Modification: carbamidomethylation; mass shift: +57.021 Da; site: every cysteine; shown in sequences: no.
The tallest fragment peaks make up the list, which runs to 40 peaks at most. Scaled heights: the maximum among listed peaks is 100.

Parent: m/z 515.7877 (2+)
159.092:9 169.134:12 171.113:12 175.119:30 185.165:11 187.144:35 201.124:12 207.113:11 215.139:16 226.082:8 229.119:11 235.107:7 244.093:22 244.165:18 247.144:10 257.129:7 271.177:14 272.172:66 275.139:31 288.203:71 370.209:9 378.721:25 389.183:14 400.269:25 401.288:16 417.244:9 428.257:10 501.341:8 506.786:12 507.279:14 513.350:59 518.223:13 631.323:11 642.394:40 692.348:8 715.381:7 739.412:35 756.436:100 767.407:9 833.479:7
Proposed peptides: {"(fo)-FVNELKPR": "90%"}
Mods: formylation on the N-terminus; Elemental formula: C47H75N13O13; Calculated mass: 1029.5607 Da; Mass error: +0.1 ppm; Intensity explained: 63%; Bonds covered: 7 of 7; Source protein: Metallophosphoesterase TT1561-like domain-containing protein (aq_1956, O67769); Location: 167-174; Protein's organism: Aquifex aeolicus; Neutral mass: 1029.561 Da; Stretches of unproven order: none
Matched peaks: y1 at 175.12; y2 at 272.17; y3 at 400.27; y4 at 513.35; y5 at 642.39; y6 at 756.44; y6 2+ at 378.72; y7 2+ at 428.26; b2 at 275.14; b3 at 389.18; b4 at 518.22; y6-NH3 at 739.41; y6-NH3 2+ at 370.21; b2-H2O at 257.13; a2 at 247.14; prec-H2O 2+ at 506.79; prec-NH3 2+ at 507.28; int. NE-H2O at 226.08; int. NE at 244.09

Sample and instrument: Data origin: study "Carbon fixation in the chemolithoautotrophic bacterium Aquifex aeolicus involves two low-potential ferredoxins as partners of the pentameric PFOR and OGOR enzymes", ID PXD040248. Sample species: Aquifex aeolicus. Conditions of this sample: strain: VF5; material: cells; medium: SME mineral medium with thiosulfate under H2/CO2; time: late exponential phase; extract: total protein extract (5% SDS), S-Trap digestion. enzyme=trypsin. The spectra come from Q Exactive, and fragmentation was by HCD.